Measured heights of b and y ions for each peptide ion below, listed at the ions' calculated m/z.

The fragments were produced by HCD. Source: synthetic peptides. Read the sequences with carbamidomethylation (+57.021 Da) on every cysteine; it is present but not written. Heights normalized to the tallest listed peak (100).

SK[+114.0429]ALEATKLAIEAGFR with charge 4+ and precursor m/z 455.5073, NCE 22
175.119 ... 5 y1
190.108 ... 2 y3(2+)
225.627 ... 17 y4(2+)
257.653 ... 3 b4(2+)
290.148 ... 2 y5(2+)
322.187 ... 14 y2
330.177 ... 8 b2
357.693 ... 4 b6(2+)
379.209 ... 76 y3
401.214 ... 16 b3
450.246 ... 97 y4
457.261 ... 3 b12(3+)
502.798 ... 3 y9(2+)
514.298 ... 12 b4
528.806 ... 8 b9(2+)
553.322 ... 13 y10(2+)
564.325 ... 100 b10(2+)
579.289 ... 41 y5
588.840 ... 26 y11(2+)
620.867 ... 60 b11(2+)
643.341 ... 14 b5
653.362 ... 23 y12(2+)
685.388 ... 41 b12(2+)
692.373 ... 3 y6
714.378 ... 7 b6
720.906 ... 2 b13(2+)
763.410 ... 3 y7
815.426 ... 9 b7
1127.642 ... 4 b10

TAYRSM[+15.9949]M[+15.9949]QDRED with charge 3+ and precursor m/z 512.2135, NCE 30
173.092 ... 21 b2
363.666 ... 1 b6(2+)
419.188 ... 6 y3
534.215 ... 7 y4
600.243 ... 7 y9(2+)
662.274 ... 5 y5
681.774 ... 100 y10(2+)
717.293 ... 36 y11(2+)
726.324 ... 2 b6
809.309 ... 3 y6

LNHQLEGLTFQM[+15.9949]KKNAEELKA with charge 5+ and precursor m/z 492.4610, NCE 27
218.150 ... 23 y2
228.134 ... 5 b2
247.130 ... 5 b4(2+)
295.163 ... 3 y5(2+)
330.682 ... 4 y6(2+)
331.234 ... 20 y3
365.193 ... 19 b3
368.193 ... 11 b6(2+)
396.704 ... 7 b7(2+)
451.751 ... 6 y8(2+)
453.246 ... 4 b8(2+)
460.277 ... 14 y4
484.922 ... 19 y12(3+)
493.252 ... 44 b4
515.798 ... 5 y9(2+)
518.605 ... 66 y13(3+)
519.601 ... 11 b13(3+)
556.299 ... 13 y14(3+)
575.306 ... 100 y15(3+)
589.319 ... 47 y5
600.314 ... 7 b15(3+)
606.336 ... 22 b5
618.321 ... 24 y16(3+)
653.345 ... 18 y11(2+)
660.356 ... 17 y6
726.879 ... 27 y12(2+)
774.399 ... 7 y7
777.403 ... 42 y13(2+)
792.400 ... 14 b7
862.456 ... 6 y15(2+)

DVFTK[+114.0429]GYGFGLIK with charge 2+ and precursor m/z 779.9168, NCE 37
147.113 ... 35 y1
215.103 ... 47 b2
260.197 ... 33 y2
362.171 ... 11 b3
373.281 ... 8 y3
430.302 ... 28 y4
463.219 ... 15 b4
548.811 ... 8 y9(2+)
577.371 ... 16 y5
599.335 ... 6 y10(2+)
634.392 ... 40 y6
672.869 ... 2 y11(2+)
705.357 ... 2 b5
762.378 ... 2 b6
797.456 ... 22 y7
854.477 ... 100 y8
1096.615 ... 29 y9
1197.663 ... 20 y10
1344.731 ... 8 y11

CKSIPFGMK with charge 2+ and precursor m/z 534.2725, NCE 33
147.113 ... 42 y1
245.128 ... 4 b4(2+)
278.153 ... 9 y2
289.133 ... 21 b2
335.175 ... 18 y3
376.165 ... 14 b3
395.699 ... 2 b7(2+)
454.257 ... 11 y8(2+)
482.243 ... 8 y4
489.249 ... 8 b4
579.296 ... 100 y5
692.380 ... 13 y6
733.370 ... 1 b6
779.412 ... 70 y7
790.392 ... 6 b7
907.507 ... 5 y8
921.432 ... 4 b8

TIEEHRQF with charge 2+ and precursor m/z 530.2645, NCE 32
215.139 ... 25 b2
294.156 ... 4 y4(2+)
344.182 ... 5 b3
423.199 ... 8 y6(2+)
447.725 ... 5 b7(2+)
450.246 ... 10 y3
479.741 ... 7 y7(2+)
587.305 ... 31 y4
716.347 ... 27 y5
845.390 ... 100 y6

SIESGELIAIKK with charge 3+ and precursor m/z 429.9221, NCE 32
147.113 ... 29 y1
201.123 ... 43 b2
230.168 ... 4 y4(2+)
275.208 ... 64 y2
330.166 ... 4 b3
388.292 ... 21 y3
436.284 ... 11 y8(2+)
459.329 ... 100 y4
479.800 ... 18 y9(2+)
544.322 ... 7 y10(2+)
572.413 ... 57 y5
603.262 ... 4 b6
685.497 ... 39 y6
814.540 ... 7 y7
871.561 ... 21 y8
958.593 ... 11 y9